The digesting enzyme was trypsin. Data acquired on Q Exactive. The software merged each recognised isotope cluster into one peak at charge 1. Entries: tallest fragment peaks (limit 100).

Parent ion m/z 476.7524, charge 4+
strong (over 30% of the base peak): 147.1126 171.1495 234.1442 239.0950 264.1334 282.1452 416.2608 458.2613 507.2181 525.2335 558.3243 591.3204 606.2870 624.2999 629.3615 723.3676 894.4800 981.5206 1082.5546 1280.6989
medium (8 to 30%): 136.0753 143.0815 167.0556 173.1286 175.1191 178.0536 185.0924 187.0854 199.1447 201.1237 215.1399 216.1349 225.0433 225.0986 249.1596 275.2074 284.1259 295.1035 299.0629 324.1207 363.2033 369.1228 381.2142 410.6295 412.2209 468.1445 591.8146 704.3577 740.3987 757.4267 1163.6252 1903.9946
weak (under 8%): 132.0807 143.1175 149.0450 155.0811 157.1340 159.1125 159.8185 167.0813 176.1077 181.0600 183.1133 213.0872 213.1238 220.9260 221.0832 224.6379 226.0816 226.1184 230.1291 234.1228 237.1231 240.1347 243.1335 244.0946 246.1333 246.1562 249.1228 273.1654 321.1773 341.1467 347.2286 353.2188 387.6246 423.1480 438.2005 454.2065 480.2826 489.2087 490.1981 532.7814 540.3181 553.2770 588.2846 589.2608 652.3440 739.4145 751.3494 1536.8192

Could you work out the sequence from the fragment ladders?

Precursor at m/z 476.7524 and 4+, hence neutral mass 1902.980 Da.

y series, read from the C-terminus, starting from water plus a proton (19.018):
y1 147.1126: +128.0948 = K
y2 275.2074: +128.0948 = K
y(n) 558.3243: +283.1169 = possibly P + W
y(n) 629.3615: +71.0372 = A
y(n) 757.4267: +128.0652 = Q
y(n) 894.4800: +137.0533 = H
y(n) 981.5206: +87.0406 = S
y(n) 1082.5546: +101.0340 = T
y(n) 1280.6989: +198.1443 = a gap consistent with V + V
From the end of the y ladder to the whole peptide (MH+): 623.29 = a gap (residues unknown)

b series, read from the N-terminus, starting from a proton (1.007):
b2 244.0946: +243.0873 = possibly D + Q, or E + N, or G + W
b3 341.1467: +97.0521 = P
b4 438.2005: +97.0538 = P
b5 525.2335: +87.0330 = S
b6 624.2999: +99.0664 = V
b7 723.3676: +99.0677 = V

From b 723.3676, y 1082.5546 and the neutral mass: 99.07 = V

Together the steps give <243.0873>PPSVVVTSHQA<283.1169>KK, with each open stretch written as its mass.

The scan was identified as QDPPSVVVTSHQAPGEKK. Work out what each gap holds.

QD accounts for the 243.0873 gap (calc. 243.086).
PGE accounts for the 283.1169 gap (calc. 283.117).
The peptide's calculated mass is 1902.980 Da.

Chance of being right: 99%
Annotation: 147.1126 y1+ | 275.2074 y2+ | 558.3243 y5+ | 629.3615 y6+ | 757.4267 y7+ | 894.4800 y8+ | 981.5206 y9+ | 1082.5546 y10+ | 591.3204 y11++ | 1280.6989 y12+ | 244.0946 b2+ | 341.1467 b3+ | 438.2005 b4+ | 525.2335 b5+ | 624.2999 b6+ | 723.3676 b7+ | 540.3181 y5-H2O+ | 739.4145 y7-H2O+ | 740.3987 y7-NH3+ | 532.7814 y10-H2O++ | 1163.6252 y11-H2O+ | 226.0816 b2-H2O+ | 324.1207 b3-NH3+ | 507.2181 b5-H2O+ | 606.2870 b6-H2O+ | 1903.9946 parent+ | 155.0811 internal PG | 167.0813 internal PS-H2O | 171.1495 internal VV-CO | 173.1286 internal VT-CO | 183.1133 internal VT-H2O | 185.0924 internal PS | 199.1447 internal VV | 201.1237 internal VT | 213.0872 internal DP | 225.0986 internal SH | 226.1184 internal APG | 264.1334 internal PPS-H2O | 282.1452 internal PPS | 284.1259 internal PGE | 381.2142 internal PPSV | 412.2209 internal PGEK | 454.2065 internal TSHQ | 480.2826 internal PPSVV